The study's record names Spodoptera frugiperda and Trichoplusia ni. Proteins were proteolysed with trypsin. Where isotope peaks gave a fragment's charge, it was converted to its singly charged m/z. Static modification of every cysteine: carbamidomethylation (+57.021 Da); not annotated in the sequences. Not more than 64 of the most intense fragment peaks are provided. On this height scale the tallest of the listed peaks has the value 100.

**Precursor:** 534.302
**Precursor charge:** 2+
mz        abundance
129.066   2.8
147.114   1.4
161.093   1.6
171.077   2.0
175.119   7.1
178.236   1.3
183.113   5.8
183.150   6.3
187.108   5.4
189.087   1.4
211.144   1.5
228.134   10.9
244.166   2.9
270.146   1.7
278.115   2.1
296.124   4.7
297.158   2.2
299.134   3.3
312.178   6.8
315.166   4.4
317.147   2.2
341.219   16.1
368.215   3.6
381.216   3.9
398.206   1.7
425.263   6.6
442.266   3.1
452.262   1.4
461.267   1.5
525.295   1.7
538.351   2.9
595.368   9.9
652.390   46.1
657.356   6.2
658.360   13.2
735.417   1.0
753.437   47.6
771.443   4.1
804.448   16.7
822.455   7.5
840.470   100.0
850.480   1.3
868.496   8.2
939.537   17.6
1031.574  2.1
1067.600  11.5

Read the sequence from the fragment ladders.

The precursor at m/z 534.302, charge 2+, has a neutral mass of 1066.589 Da.

The y-ion series, read from the C-terminus, with a start of 19.018 (water plus a proton):
y1 175.119: +156.101 = R
y2 312.178: +137.059 = H
y3 425.263: +113.085 = L/I
y4 538.351: +113.088 = L/I
y5 595.368: +57.017 = G
y6 652.390: +57.022 = G
y7 753.437: +101.047 = T
y8 840.470: +87.033 = S
y9 939.537: +99.067 = V
From: last y ion; to: whole peptide (MH+); difference: 128.06 = possibly Q, or A + G (order not shown)

b series | from N-terminus | start H+ (1.007):
b? 129.066: +128.059 = possibly Q, or A + G (order not shown)
b? 228.134: +99.068 = V
b? 315.166: +87.032 = S

Putting the steps together: [128.059 Da]VSTGGLLHR. This is not a full sequence. Each L may be isoleucine.

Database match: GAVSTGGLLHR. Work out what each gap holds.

128.059 = GA (calculated 128.059)
Whole peptide: calculated 1066.588 Da, measured 1066.589.

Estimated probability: 0.99
Peak identities:
* 175.12 = y1
* 312.18 = y2
* 425.26 = y3
* 538.35 = y4
* 595.37 = y5
* 652.39 = y6
* 753.44 = y7
* 840.47 = y8
* 939.54 = y9
* 129.07 = b2
* 228.13 = b3
* 315.17 = b4
* 368.22 = y7-H2O^2
* 822.46 = y8-H2O
* 461.27 = y9-H2O^2
* 297.16 = b4-H2O
* 398.21 = b5-H2O
* 525.30 = prec-H2O^2
* 1067.60 = prec
* 161.09 = internal ST-CO
* 171.08 = internal ST-H2O
* 187.11 = internal VS
* 189.09 = internal ST
* 341.22 = internal GGLL